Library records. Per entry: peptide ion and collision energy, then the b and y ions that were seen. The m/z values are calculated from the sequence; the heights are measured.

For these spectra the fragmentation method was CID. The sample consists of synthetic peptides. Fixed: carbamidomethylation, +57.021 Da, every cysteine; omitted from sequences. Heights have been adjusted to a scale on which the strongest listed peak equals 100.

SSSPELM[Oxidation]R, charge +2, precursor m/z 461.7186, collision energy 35
175.071 24 b2
175.119 24 y1
262.103 8 b3
322.154 6 y2
331.171 58 y5²⁺
359.156 7 b4
374.687 100 y6²⁺
418.203 11 y7²⁺
435.238 10 y3
488.199 1 b5
564.281 21 y4
601.283 3 b6
661.334 97 y5
748.318 50 b7
748.366 50 y6
835.398 1 y7

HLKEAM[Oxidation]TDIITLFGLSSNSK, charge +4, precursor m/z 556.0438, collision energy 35
170.101 1 b4³⁺
190.126 1 b3²⁺
218.114 1 y4²⁺
234.145 2 y2
251.150 1 b2
290.166 1 b5²⁺
318.172 10 y6²⁺
346.682 7 y7²⁺
348.188 11 y3
352.511 1 b9³⁺
379.245 2 b3
390.206 3 b10³⁺
414.208 1 b7²⁺
420.217 25 y8²⁺
423.888 8 b11³⁺
435.220 35 y4
461.583 18 b12³⁺
476.759 6 y9²⁺
508.288 4 b4
510.606 53 b13³⁺
522.252 45 y5
527.282 10 y10²⁺
528.263 15 b9²⁺
529.613 23 b14³⁺
567.308 32 b15³⁺
579.325 2 b5
583.824 3 y11²⁺
584.805 10 b10²⁺
596.318 47 b16³⁺
625.329 5 b17³⁺
635.329 56 b11²⁺
635.336 56 y6
640.366 5 y12²⁺
657.675 9 y18³⁺
663.343 5 b18³⁺
691.871 42 b12²⁺
692.354 100 b19³⁺
692.357 100 y7
695.370 3 y19³⁺
726.360 6 b6
748.404 4 y14²⁺
765.405 19 b13²⁺
793.916 59 b14²⁺
827.408 1 b7
839.426 13 y8
850.458 2 b15²⁺
857.440 1 y16²⁺
921.961 1 y17²⁺
937.490 1 b17²⁺
942.435 1 b8
952.510 1 y9
986.009 1 y18²⁺
994.512 1 b18²⁺
1042.551 1 y19²⁺
1053.557 1 y10
1055.519 1 b9
1166.642 1 y11
1168.603 1 b10
1279.726 1 y12

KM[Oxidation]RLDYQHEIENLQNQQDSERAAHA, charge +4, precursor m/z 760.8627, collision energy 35
218.782 1 y6³⁺
220.788 1 b5³⁺
227.114 6 y2
263.148 3 y5²⁺
273.165 1 b4²⁺
275.143 1 b6³⁺
276.138 1 b2
286.135 1 y8³⁺
298.151 4 y3
327.670 1 y6²⁺
330.679 2 b5²⁺
363.515 1 b8³⁺
369.188 2 y4
371.186 11 y7²⁺
371.508 11 y10³⁺
406.529 1 b9³⁺
409.522 1 y11³⁺
412.210 1 b6²⁺
432.239 1 b3
444.224 10 b10³⁺
452.208 2 y12³⁺
476.239 4 b7²⁺
487.238 2 b11³⁺
492.728 4 y9²⁺
525.252 13 b12³⁺
525.289 13 y5
527.917 4 y14³⁺
544.769 22 b8²⁺
545.323 14 b4
556.758 7 y10²⁺
605.633 11 b14³⁺
609.290 53 b9²⁺
613.779 9 y11²⁺
643.648 10 b15³⁺
654.332 11 y6
660.350 36 b5
665.832 37 b10²⁺
677.808 11 y12²⁺
686.334 14 b16³⁺
697.326 35 y18³⁺
730.354 31 b11²⁺
734.350 26 y13²⁺
767.362 2 b18³⁺
787.375 22 b12²⁺
791.372 23 y14²⁺
794.367 41 y20³⁺
796.373 4 b19³⁺
823.413 4 b6
839.387 6 b20³⁺
843.917 33 b13²⁺
855.893 20 y15²⁺
856.391 55 y8
870.404 7 y22³⁺
891.421 4 b21³⁺
907.946 38 b14²⁺
912.435 100 y16²⁺
915.100 23 b22³⁺
922.438 5 y23³⁺
938.779 85 b23³⁺
951.472 14 b7
964.968 18 b15²⁺
971.450 13 y24³⁺
976.956 40 y17²⁺
984.449 53 y9
984.465 53 b24³⁺
1028.997 21 b16²⁺
1045.486 23 y18²⁺
1088.531 4 b8
1093.026 3 b17²⁺
1109.515 3 y19²⁺
1112.508 5 y10
1150.540 11 b18²⁺
1191.047 2 y20²⁺
1217.573 2 b9
1226.551 10 y11
1248.560 1 y21²⁺
1258.577 4 b20²⁺
1330.657 1 b10
1336.628 1 b21²⁺
1354.609 1 y12
1407.665 1 b23²⁺
1456.671 1 y24²⁺
1459.700 1 b11
1467.693 1 y13
1573.743 1 b12
1581.736 1 y14
1686.827 1 b13
1710.779 1 y15

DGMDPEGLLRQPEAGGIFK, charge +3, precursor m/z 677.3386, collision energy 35
261.158 1 y5²⁺
294.181 1 y2
304.096 4 b3
407.265 1 y3
409.724 5 y8²⁺
419.123 14 b4
464.287 1 y4
473.753 1 y9²⁺
516.176 1 b5
521.308 1 y5
542.758 3 b10²⁺
551.804 8 y10²⁺
592.345 1 y6
606.788 5 b11²⁺
608.346 19 y11²⁺
645.218 2 b6
655.314 1 b12²⁺
664.888 2 y12²⁺
693.399 6 y13²⁺
702.240 1 b7
719.835 1 b13²⁺
721.388 1 y7
755.354 1 b14²⁺
757.920 3 y14²⁺
783.865 1 b15²⁺
806.446 100 y15²⁺
812.375 1 b16²⁺
815.324 4 b8
818.441 9 y8
863.960 60 y16²⁺
868.917 1 b17²⁺
928.408 2 b9
929.480 7 y17²⁺
942.451 1 b18²⁺
946.499 3 y9
957.991 1 y18²⁺
1084.509 1 b10
1212.568 1 b11
1215.684 1 y11

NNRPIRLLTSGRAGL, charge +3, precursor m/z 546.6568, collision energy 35
189.123 4 y2
193.101 1 b3²⁺
229.093 18 b2
237.145 1 y5²⁺
260.160 17 y3
298.169 5 b5²⁺
331.185 3 y7²⁺
376.220 22 b6²⁺
385.194 29 b3
416.262 31 y4
444.269 8 y9²⁺
473.283 23 y5
482.247 33 b4
522.320 24 y10²⁺
539.828 11 b9²⁺
560.315 28 y6
578.862 5 y11²⁺
583.344 5 b10²⁺
595.331 5 b5
611.854 7 b11²⁺
627.388 100 y12²⁺
661.363 60 y7
689.905 12 b12²⁺
705.439 41 y13²⁺
725.423 5 b13²⁺
751.432 3 b6
753.934 36 b14²⁺
762.460 13 y14²⁺
774.447 17 y8
864.516 5 b7
887.531 15 y9
977.600 2 b8
1043.632 1 y10
1165.680 1 b10
1222.702 1 b11

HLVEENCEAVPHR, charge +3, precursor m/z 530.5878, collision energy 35
156.593 1 y2²⁺
175.119 3 y1
205.119 11 y3²⁺
240.134 1 b4²⁺
251.150 8 b2
254.653 2 y4²⁺
290.172 4 y5²⁺
304.656 1 b5²⁺
312.178 4 y2
350.219 5 b3
354.693 2 y6²⁺
361.677 6 b6²⁺
409.231 100 y3
434.708 6 y7²⁺
441.692 10 b7²⁺
479.261 9 b4
491.730 3 y8²⁺
506.214 9 b8²⁺
508.299 20 y4
541.732 23 b9²⁺
556.251 2 y9²⁺
579.336 35 y5
591.266 7 b10²⁺
608.304 10 b5
620.772 3 y10²⁺
639.793 1 b11²⁺
670.307 23 y11²⁺
708.322 25 b12²⁺
708.379 25 y6
722.347 18 b6
726.849 8 y12²⁺
868.409 2 y7
882.377 5 b7
982.452 1 y8
1011.420 5 b8
1082.457 17 b9
1111.495 1 y9
1181.526 7 b10
1240.537 1 y10
1278.578 1 b11

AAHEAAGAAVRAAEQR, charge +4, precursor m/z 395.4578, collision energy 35
143.081 1 b2
152.092 1 y2²⁺
175.119 1 y1
216.614 1 y3²⁺
240.614 1 b5²⁺
252.132 1 y4²⁺
280.140 1 b3
287.651 1 y5²⁺
303.178 3 y2
304.643 3 b7²⁺
335.846 1 b11³⁺
343.525 16 y10³⁺
359.525 1 b12³⁺
365.701 5 y6²⁺
375.680 5 b9²⁺
383.204 1 b13³⁺
390.883 1 y12³⁺
409.183 2 b4
425.214 1 b10²⁺
432.220 2 y3
450.754 100 y8²⁺
468.904 1 b15³⁺
480.220 10 b5
486.273 22 y9²⁺
503.257 6 y4
503.262 6 y15³⁺
503.265 6 b11²⁺
514.783 73 y10²⁺
538.783 1 b12²⁺
550.302 3 y11²⁺
551.257 15 b6
574.294 1 y5
574.302 1 b13²⁺
585.821 1 y12²⁺
608.279 11 b7
638.823 1 b14²⁺
650.342 1 y13²⁺
679.316 6 b8
702.853 1 b15²⁺
730.395 1 y6
750.353 1 b9

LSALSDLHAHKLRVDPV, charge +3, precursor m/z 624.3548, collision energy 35
201.123 4 b2
215.139 14 y2
272.160 4 b3
293.171 1 y5²⁺
330.166 1 y3
349.713 1 y6²⁺
385.245 2 b4
413.761 1 y7²⁺
419.227 1 b8²⁺
429.234 1 y4
472.277 1 b5
482.290 4 y8²⁺
517.809 5 y9²⁺
523.275 1 b10²⁺
585.336 6 y5
586.338 14 y10²⁺
587.304 21 b6
587.322 21 b11²⁺
642.880 11 y11²⁺
643.864 7 b12²⁺
698.420 3 y6
700.388 14 b7
700.394 14 y12²⁺
743.910 77 y13²⁺
771.449 2 b14²⁺
800.452 43 y14²⁺
826.515 6 y7
828.963 57 b15²⁺
835.970 100 y15²⁺
877.489 4 b16²⁺
879.487 49 y16²⁺
908.484 1 b9
963.573 2 y8
1034.611 7 y9
1045.542 1 b10
1171.669 1 y10
1284.754 1 y11
1286.722 1 b12